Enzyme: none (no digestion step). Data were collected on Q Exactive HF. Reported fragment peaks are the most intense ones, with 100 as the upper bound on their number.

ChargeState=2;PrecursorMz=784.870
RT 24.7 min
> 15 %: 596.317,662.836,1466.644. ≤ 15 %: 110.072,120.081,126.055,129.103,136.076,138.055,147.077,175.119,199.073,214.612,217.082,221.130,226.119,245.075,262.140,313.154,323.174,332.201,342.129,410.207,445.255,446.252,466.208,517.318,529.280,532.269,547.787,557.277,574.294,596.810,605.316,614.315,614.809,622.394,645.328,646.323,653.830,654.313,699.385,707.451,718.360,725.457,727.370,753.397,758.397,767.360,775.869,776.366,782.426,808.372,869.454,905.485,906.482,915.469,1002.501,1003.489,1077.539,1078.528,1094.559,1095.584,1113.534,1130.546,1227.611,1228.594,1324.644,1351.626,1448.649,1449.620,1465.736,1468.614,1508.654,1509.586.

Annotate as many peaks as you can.
217.08  a2
245.08  b2
262.14  y2
313.15  internal-PQS
323.17  internal-PPQ
342.13  b3
410.21  internal-PPQS
517.32  y4
557.28  y9-NH3 2+
605.32  y10-H2O 2+
614.32  y10 2+
614.81  y10 2+ M+1
653.83  y11-H2O 2+
654.31  b11 2+
662.84  y11 2+
718.36  b12 2+
727.37  y12 2+
775.87  precursor-H2O 2+
776.37  precursor-NH3 2+
782.43  internal-PWDRVK
915.47  y7
1002.50  y8
1003.49  y8 M+1
1113.53  y9-NH3
1130.55  y9
1227.61  y10
1228.59  y10 M+1
1324.64  y11

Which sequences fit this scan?
DEPPQSPWDRVKD
Estimated confidence: very strong

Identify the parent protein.
Apolipoprotein A-I (APOA1, P02647), residues 25 to 37.

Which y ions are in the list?
y2, y4, y7, y8, y9, y10, y11 and y12.